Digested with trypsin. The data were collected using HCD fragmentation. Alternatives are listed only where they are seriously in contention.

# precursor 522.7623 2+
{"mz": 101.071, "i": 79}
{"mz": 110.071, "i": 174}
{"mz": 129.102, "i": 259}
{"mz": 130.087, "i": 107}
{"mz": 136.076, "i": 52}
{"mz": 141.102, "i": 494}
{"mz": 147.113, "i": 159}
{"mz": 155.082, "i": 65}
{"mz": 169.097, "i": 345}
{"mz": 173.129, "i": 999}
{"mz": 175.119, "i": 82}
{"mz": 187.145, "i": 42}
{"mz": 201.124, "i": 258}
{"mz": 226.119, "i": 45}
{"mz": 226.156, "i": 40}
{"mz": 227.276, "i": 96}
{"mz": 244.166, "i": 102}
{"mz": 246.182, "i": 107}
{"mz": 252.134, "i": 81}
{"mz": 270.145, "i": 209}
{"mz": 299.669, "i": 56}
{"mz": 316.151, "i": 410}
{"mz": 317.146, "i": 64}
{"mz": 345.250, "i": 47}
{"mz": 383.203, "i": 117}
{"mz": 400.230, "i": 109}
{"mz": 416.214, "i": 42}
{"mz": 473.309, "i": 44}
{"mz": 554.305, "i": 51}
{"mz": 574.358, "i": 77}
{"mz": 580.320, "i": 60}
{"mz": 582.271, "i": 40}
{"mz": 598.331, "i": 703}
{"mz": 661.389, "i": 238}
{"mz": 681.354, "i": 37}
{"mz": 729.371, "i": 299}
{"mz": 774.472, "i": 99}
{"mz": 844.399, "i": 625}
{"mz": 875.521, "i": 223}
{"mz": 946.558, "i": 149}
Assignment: TVDMPTPGAR
Assignment confidence: confident
Mods: none; Chemical formula: C43H73N13O15S; Monoisotopic mass: 1043.5070 Da; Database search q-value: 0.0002
Fragment ions:
* 155.08 = internal PG
* 173.13 = a2
* 175.12 = y1
* 201.12 = b2
* 226.12 = internal PGA
* 299.67 = y6^2
* 316.15 = b3
* 383.20 = y4-NH3
* 400.23 = y4
* 580.32 = y6-H2O
* 598.33 = y6
* 729.37 = y7
* 844.40 = y8